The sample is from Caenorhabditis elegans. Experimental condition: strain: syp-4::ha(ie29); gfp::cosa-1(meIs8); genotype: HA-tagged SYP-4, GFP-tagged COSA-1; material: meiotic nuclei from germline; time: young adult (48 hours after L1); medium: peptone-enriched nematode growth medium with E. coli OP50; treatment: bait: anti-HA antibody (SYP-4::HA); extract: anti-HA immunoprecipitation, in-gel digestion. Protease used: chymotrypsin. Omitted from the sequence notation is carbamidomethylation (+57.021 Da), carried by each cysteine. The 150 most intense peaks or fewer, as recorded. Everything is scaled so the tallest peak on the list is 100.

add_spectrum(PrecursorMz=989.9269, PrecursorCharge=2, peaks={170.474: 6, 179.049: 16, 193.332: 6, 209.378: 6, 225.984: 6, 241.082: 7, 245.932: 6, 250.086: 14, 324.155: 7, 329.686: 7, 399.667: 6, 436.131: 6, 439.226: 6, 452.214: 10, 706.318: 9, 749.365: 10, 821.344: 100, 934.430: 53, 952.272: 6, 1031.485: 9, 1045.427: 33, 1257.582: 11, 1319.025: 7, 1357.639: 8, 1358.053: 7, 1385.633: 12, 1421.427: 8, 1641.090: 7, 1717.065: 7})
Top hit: TGREFDDLPPEQQSEAC, probability 0.99
PTMs: only the fixed ones; Calculated mass: 1977.8374 Da; Explained intensity: 71%; Bond coverage: 8 of 16; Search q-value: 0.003; Organism: Caenorhabditis elegans; Peptide ends: one end was not made by the enzyme; Stretches of unproven order: T1-D6, P10-E11, Q13-E15
Labelled peaks: 821.344 (b7) | 934.430 (b8) | 1045.427 (y9) | 179.049 (y1) | 250.086 (y2) | 1385.633 (b12) | 1257.582 (b11) | 452.214 (int. PPEQ) | 1031.485 (b9) | 706.318 (b6) | 1357.639 (a12) | 324.155 (int. PPE)